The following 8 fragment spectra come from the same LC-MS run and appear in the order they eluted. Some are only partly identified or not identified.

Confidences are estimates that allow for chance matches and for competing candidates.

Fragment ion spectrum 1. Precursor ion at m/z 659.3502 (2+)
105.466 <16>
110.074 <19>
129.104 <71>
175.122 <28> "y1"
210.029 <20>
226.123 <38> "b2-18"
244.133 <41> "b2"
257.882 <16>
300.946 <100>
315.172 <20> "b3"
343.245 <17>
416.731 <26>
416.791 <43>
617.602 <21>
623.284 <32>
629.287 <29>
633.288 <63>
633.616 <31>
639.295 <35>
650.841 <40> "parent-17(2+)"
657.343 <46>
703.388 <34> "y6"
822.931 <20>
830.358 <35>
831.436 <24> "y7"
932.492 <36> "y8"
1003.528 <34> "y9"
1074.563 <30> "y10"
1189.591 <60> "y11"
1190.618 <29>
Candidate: KDAATQSELAQR (prob. 0.99)

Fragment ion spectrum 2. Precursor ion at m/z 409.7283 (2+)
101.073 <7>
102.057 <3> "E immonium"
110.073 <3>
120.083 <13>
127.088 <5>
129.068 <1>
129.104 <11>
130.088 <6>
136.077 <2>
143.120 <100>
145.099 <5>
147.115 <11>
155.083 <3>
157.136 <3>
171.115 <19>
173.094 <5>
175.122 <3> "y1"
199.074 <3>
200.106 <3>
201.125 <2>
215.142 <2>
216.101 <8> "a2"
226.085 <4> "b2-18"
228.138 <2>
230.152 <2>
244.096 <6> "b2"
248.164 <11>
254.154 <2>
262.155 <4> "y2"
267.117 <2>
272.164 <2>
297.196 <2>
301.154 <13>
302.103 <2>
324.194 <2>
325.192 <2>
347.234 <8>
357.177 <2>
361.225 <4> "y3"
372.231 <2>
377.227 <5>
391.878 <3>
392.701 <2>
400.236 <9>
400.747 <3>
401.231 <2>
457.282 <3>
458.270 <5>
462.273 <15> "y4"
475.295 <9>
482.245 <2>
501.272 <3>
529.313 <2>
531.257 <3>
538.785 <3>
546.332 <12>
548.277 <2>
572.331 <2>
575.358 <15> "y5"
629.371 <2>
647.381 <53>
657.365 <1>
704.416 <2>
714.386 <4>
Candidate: NELTVSR (prob. 0.90)

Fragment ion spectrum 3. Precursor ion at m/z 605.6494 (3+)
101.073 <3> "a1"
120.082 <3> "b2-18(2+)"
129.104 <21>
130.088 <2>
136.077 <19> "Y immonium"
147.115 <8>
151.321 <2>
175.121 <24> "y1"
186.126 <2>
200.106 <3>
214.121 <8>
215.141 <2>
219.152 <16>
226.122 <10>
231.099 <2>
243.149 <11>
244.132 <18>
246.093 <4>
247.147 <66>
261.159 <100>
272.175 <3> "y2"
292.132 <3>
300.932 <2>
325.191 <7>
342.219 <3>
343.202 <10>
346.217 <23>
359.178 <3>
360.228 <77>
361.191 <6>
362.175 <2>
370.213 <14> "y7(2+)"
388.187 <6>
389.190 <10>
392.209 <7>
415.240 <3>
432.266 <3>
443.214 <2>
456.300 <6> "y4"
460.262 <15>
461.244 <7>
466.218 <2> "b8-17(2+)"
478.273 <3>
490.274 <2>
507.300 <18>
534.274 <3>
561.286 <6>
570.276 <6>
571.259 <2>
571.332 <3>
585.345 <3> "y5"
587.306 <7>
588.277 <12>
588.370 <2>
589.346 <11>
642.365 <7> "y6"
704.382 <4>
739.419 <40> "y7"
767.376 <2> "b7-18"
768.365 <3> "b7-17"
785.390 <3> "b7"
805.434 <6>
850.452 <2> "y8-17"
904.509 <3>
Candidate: QKIEDGNYQPGEALPR (prob. 0.90)

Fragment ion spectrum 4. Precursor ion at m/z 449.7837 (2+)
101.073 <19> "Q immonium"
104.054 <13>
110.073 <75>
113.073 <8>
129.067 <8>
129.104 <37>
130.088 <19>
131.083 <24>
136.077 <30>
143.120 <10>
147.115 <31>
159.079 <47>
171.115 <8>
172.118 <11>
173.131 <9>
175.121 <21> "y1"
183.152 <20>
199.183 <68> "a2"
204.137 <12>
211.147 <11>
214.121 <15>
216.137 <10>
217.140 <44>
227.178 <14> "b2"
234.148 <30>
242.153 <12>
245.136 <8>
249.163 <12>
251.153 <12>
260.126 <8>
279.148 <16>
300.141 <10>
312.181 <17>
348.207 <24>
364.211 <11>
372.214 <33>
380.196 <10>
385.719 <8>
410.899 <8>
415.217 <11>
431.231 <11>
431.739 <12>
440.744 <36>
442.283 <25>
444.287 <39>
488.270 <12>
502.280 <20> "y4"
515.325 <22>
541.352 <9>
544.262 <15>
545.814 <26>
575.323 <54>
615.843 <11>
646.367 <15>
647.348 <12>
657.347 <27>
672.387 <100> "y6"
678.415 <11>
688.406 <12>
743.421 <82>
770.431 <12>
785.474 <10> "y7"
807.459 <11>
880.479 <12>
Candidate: LIGLQAQR (prob. 0.98)
Probably co-isolated: TGTPIHPMAPLSK, 3+, precursor 450.59. Ions: 147.115: y1, 159.079: b2, 234.148: y2, 260.126: b3, 444.287: y4, 515.325: y5, 646.367: y6, 743.421: y7, 880.479: y8

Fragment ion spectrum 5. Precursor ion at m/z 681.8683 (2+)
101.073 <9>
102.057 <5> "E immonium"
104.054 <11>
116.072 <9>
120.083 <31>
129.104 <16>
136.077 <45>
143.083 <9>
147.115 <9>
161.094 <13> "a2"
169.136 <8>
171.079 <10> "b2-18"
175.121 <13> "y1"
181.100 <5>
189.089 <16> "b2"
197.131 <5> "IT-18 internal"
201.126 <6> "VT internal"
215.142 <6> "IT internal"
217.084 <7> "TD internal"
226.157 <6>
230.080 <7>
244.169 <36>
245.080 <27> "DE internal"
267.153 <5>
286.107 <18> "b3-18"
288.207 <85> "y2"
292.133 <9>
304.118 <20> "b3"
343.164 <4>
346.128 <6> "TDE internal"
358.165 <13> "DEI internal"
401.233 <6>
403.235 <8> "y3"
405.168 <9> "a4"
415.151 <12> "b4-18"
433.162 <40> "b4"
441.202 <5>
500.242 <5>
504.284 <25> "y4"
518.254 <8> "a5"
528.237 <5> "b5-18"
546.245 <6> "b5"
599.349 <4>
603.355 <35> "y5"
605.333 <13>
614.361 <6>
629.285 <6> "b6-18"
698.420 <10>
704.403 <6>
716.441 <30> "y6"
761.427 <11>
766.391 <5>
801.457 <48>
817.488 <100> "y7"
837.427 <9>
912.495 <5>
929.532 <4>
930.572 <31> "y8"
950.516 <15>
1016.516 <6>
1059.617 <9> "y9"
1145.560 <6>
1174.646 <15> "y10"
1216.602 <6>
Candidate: STDEITLVTDIR (prob. 0.99)

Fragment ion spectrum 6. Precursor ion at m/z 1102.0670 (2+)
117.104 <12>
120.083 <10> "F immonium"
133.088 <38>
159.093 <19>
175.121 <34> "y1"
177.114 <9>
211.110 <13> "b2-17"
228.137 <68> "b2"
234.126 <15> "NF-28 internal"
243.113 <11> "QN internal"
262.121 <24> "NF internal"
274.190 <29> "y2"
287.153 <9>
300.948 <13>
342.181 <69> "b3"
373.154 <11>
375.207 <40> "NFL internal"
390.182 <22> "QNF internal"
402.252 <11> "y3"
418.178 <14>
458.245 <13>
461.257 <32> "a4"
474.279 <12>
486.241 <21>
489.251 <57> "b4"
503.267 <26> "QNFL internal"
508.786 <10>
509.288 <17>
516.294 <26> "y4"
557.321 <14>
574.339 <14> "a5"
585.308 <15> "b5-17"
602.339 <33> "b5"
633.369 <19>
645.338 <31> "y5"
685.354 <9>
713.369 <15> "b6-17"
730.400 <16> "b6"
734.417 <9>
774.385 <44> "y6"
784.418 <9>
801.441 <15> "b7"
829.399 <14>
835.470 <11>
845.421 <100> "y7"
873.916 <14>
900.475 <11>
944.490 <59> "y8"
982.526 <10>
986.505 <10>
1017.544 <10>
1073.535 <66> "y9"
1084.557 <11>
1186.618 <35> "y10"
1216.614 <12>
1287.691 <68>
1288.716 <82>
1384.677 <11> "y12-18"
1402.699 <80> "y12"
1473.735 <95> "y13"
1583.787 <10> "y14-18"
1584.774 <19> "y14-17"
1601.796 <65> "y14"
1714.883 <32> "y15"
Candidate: VQNFLQADTLEVAEENQVR (prob. 0.99)

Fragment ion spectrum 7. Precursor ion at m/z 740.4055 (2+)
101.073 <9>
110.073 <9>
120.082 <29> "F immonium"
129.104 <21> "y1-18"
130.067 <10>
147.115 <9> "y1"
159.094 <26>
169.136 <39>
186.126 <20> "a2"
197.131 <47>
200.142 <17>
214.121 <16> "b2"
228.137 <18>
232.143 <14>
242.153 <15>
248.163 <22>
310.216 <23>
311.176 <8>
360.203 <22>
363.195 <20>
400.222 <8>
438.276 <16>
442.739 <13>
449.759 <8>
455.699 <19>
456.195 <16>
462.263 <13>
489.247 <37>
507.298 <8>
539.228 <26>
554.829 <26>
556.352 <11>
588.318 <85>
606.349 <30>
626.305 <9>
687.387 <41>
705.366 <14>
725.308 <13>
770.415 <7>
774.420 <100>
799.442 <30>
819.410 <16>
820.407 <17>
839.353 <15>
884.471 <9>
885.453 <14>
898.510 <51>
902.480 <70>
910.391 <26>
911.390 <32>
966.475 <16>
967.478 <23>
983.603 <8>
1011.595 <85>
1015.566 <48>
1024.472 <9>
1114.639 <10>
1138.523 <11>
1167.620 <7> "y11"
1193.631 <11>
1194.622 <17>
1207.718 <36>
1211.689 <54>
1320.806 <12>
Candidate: NVVDFGAFVDLGVK (prob. 0.60)

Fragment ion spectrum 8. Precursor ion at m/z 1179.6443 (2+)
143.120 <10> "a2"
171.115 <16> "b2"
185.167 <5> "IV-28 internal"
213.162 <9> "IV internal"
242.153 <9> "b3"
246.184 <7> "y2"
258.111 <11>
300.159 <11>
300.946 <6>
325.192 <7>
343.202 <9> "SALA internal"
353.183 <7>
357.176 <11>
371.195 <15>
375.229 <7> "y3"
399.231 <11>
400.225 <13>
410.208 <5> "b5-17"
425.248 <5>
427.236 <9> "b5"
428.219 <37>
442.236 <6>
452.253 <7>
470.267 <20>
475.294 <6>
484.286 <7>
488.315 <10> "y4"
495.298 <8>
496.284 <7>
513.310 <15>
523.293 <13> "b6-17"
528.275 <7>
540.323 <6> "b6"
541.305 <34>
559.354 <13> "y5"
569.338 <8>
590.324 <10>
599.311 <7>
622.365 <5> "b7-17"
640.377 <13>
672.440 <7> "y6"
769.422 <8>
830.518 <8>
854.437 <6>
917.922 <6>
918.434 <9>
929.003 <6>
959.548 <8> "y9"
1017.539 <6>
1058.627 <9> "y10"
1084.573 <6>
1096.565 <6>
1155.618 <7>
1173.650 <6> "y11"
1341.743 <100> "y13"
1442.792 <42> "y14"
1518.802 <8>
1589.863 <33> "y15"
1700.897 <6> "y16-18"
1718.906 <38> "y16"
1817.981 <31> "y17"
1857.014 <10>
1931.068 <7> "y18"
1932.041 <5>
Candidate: AVANAIVEFTPADVESALALEVK with an M+1 precursor (prob. 0.90)

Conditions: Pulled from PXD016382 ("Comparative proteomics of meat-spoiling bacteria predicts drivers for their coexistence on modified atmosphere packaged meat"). The sample: material: bacterial cells; medium: meat simulation medium; time: exponential growth phase. Digestion protease: trypsin. Mass spectrometer Q Exactive HF-X, fragmentation HCD.